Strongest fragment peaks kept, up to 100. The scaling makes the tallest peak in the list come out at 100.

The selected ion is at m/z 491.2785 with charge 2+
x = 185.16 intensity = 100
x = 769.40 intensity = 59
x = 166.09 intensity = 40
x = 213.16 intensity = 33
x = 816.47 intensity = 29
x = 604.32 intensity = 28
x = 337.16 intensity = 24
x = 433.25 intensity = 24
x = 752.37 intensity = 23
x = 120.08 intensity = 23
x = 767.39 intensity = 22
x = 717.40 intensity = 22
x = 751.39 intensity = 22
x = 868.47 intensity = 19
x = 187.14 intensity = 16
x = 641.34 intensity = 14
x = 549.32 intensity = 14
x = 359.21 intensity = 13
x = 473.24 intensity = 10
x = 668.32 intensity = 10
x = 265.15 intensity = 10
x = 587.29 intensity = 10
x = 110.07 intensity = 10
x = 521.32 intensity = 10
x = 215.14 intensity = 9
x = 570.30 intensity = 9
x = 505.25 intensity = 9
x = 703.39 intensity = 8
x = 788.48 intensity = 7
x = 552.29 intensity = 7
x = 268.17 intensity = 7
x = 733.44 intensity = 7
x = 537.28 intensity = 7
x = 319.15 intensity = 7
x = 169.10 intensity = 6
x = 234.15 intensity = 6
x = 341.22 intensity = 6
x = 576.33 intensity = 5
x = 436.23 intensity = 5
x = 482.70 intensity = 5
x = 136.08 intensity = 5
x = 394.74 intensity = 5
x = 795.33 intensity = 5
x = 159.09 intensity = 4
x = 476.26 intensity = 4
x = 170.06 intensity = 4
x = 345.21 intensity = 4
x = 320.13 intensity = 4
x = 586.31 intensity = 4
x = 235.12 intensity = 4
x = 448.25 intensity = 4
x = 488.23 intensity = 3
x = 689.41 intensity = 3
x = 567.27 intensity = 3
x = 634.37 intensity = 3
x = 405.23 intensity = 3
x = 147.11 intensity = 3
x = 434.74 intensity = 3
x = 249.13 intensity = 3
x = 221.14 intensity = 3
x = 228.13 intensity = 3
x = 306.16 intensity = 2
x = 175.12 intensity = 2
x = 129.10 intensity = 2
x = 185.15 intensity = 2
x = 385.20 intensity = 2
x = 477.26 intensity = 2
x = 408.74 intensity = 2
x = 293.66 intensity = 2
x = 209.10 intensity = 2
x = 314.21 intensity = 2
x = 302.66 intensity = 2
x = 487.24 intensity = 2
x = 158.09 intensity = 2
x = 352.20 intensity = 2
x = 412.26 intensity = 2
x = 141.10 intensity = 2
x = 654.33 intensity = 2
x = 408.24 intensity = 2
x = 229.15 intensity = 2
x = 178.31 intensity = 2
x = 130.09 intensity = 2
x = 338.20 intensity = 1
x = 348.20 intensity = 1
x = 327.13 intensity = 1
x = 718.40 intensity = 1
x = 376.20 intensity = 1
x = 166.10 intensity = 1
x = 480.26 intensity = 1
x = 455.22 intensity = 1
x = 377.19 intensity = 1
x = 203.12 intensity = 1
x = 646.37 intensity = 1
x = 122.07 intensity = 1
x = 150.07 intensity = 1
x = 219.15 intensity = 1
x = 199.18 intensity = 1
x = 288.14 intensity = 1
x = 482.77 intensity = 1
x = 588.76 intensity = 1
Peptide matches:
1. LVQAHPAVF | 0.99
Precursor error: -1.9 ppm; Intensity explained: 64%; Bond coverage: 8 of 8; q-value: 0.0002
Labelled peaks: y1 166.09; y2 265.15; y4 433.25; y5 570.30; y6 641.34; y7 769.40; y7^2 385.20; y8 868.47; y8^2 434.74; b2 213.16; b3 341.22; b4 412.26; b5 549.32; b6 646.37; b7 717.40; b7^2 359.21; b8 816.47; b8^2 408.74; y7-17 752.37; a2 185.16; a5 521.32; a7 689.41; a8 788.48; precursor-17^2 482.77; PA-28 internal 141.10; PA internal 169.10; AH internal 209.10; VQ internal 228.13; HP internal 235.12; PAV internal 268.17; AHP internal 306.16; QAH internal 337.16; AHPA internal 377.19; HPAV internal 405.23; VQAH internal 436.23; imm. H 110.07; imm. F 120.08

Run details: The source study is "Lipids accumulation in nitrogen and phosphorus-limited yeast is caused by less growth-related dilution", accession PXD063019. The study's record names Yarrowia lipolytica and Rhodotorula toruloides. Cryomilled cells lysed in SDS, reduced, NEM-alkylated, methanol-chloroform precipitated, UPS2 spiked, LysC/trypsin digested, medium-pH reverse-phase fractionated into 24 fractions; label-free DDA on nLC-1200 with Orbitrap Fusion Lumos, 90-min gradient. Sample details: strain: IFO0880; material: cells; method: label-free data-dependent acquisition, Orbitrap Fusion Lumos. Proteins were cut into peptides with trypsin. The experiment used HCD for fragmentation.